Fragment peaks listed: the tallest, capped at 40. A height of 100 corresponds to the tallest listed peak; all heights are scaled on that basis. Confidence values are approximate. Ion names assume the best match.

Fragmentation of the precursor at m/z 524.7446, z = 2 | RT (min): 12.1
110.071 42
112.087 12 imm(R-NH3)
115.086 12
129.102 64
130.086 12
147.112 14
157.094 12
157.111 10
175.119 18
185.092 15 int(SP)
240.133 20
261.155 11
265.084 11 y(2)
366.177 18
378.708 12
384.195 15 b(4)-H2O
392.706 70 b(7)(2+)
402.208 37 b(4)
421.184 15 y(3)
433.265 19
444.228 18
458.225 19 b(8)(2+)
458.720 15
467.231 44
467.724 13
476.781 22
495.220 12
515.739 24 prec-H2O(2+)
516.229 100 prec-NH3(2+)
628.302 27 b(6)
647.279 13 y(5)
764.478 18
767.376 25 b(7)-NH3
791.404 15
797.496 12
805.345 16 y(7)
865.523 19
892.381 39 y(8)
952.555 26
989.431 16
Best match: RSASPERMD
Estimated probability: 99%
PTMs: none; Molecular formula: C40H69N15O16S; Calculated mass: 1047.4767 Da; Mass error: -2.0 ppm; Matched intensity: 47%; Backbone bonds with an ion: 6 of 8; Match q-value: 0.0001; Protein: Serine/arginine-rich splicing factor 7 (SRSF7, Q16629); Observed mass: 1047.475 Da; Order not shown by the fragments: A3-S4, P5-E6

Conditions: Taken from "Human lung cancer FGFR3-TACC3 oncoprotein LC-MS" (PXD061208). The material is from Homo sapiens. Sample conditions: strain: A549; material: cell lysate immunoprecipitate; genotype: FGFR3 overexpression; extract: anti-FLAG immunoprecipitation. Digestion enzyme: trypsin. Run on Orbitrap Exploris 480, fragmented with HCD.